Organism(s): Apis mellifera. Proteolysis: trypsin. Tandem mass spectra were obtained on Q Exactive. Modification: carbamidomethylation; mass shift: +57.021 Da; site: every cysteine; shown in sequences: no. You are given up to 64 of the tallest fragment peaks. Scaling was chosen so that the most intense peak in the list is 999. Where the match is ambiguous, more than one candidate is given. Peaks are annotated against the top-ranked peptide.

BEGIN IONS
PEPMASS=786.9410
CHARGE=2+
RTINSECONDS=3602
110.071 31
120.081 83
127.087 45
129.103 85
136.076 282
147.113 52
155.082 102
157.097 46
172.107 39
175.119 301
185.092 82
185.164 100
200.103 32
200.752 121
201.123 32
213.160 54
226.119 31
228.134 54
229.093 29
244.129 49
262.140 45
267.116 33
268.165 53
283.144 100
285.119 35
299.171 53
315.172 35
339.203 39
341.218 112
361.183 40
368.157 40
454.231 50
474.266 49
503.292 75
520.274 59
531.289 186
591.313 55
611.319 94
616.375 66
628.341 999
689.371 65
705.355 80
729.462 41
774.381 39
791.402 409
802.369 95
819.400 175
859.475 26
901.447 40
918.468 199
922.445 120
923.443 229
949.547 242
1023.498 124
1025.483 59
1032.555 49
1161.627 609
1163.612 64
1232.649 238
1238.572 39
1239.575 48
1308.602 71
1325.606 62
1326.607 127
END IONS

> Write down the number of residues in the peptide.
The peptide is 15 residues long.

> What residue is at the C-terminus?
R = arginine.

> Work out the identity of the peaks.
ion	m/z
y(1) +R	175.119
y(5)	503.292
y(6) +I	616.375
y(7) +I	729.462
y(9) +GY	949.547
y(11) +PD	1161.627
y(12) +A	1232.649
b(2) +IV	213.160
b(3) +Q	341.218
a(2)	185.164
int(VQA)	299.171
imm. Y	136.076

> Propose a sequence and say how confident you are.
IVQAPDGYIIGITGR
How sure: 0.99
Next best: none
Apparently also in the isolation window: KDLYANNVLSGGTTMYPGIADR (3+), giving b(2) 244.129, y(3) 361.183, y(4) 474.266, b(4) 520.274, y(5) 531.289, b(5) 591.313, y(6) 628.341, b(6) 705.355, y(7) 791.402, b(7) 819.400, b(8) 918.468, y(8) 922.445, y(9) 1023.498, y(13) 1325.606